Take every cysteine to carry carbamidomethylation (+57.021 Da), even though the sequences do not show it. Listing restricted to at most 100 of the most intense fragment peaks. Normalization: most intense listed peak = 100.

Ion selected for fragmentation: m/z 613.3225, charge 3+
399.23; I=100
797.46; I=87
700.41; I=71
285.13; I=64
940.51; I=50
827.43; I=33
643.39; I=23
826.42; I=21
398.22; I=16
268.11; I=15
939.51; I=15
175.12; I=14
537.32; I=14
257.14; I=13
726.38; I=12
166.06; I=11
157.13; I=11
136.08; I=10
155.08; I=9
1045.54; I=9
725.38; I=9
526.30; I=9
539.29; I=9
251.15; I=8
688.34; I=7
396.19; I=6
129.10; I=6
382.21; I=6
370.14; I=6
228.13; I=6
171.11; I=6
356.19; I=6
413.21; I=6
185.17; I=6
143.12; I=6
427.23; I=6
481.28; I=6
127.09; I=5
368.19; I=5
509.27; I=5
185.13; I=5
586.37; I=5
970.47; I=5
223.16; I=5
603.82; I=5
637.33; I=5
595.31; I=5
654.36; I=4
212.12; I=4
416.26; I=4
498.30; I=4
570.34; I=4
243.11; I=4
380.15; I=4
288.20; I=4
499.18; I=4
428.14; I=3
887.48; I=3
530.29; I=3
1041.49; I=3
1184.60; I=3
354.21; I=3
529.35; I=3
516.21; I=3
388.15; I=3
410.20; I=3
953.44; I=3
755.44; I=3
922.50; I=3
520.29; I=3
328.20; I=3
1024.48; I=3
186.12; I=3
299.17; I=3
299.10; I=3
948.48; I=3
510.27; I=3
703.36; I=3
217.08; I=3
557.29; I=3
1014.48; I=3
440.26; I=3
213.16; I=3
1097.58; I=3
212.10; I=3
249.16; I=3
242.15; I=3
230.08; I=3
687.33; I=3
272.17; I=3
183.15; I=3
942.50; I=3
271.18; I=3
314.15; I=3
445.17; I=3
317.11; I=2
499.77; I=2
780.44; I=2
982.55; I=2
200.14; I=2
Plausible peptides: {"VAGANIQSN(deam)GGAPGGGLQLR": "98%"}
Mods: deamidation on N9
Precursor mass error: +0.8 ppm
Share of listed intensity explained: 50%
Backbone bonds with an ion: 17 of 19
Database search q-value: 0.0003
From protein: TonB-dependent receptor (MXAN_4746, Q1D365)
Taxon: Myxococcus xanthus
Observed mass: 1836.946 Da
Peaks accounted for:
internal PG-CO: 127.09
a2: 143.12
internal PG: 155.08
b2: 171.11
y1: 175.12
a3: 200.14
internal PGG: 212.10
b3: 228.13
internal N(deam)GG: 230.08
internal IQ: 242.15
internal GAN: 243.11
y2-NH3: 271.18
y2: 288.20
b4: 299.17
internal AGAN: 314.15
internal SN(deam)GG: 317.11
internal NIQ: 356.19
internal PGGGL: 382.21
internal QSN(deam)G: 388.15
b5-NH3: 396.19
y8++: 399.23
b5: 413.21
y3: 416.26
internal ANIQ: 427.23
a6: 498.30
b6-NH3: 509.27
internal PGGGLQ: 510.27
b6: 526.30
y4: 529.35
y5: 586.37
b7-NH3: 637.33
y6: 643.39
b7: 654.36
y7: 700.41
y8-NH3: 780.44
y8: 797.46
b11-NH3: 953.44
b11: 970.47
y11: 982.55
b12-NH3: 1024.48
b12: 1041.49
y12: 1097.58
y13: 1184.60

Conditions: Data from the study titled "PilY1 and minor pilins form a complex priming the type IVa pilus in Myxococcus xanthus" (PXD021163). Material from Myxococcus xanthus DK 1622 was analysed. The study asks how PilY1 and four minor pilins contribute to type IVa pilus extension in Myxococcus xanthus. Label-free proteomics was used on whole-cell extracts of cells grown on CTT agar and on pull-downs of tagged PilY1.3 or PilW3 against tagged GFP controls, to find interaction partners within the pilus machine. Proteolysis: trypsin. MS used: Q Exactive.